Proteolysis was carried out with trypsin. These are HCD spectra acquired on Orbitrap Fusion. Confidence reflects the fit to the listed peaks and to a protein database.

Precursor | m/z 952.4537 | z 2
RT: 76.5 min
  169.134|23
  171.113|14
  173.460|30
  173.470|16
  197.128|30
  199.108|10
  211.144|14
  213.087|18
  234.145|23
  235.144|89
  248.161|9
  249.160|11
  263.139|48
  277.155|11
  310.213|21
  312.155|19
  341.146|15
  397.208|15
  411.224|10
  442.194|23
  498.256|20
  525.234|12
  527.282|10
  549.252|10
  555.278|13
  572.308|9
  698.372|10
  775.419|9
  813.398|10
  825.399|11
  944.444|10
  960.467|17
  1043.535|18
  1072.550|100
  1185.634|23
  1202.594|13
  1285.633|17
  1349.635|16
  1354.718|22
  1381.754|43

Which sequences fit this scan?
- TPDQIM[+15.9949]ELFDSITYSK - 99%

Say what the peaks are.
234.145: y2 | 397.208: y3 | 498.256: y4 | 698.372: y6 | 813.398: y7 | 960.467: y8 | 1202.594: y10 | 1349.635: y11 | 199.108: b2 | 442.194: b4 | 555.278: b5 | 944.444: b8 | 1285.633: y11-CH4SO | 171.113: a2 | 527.282: a5 | 341.146: internal PDQ

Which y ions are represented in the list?
y2, y3, y4, y6, y7, y8, y10 and y11.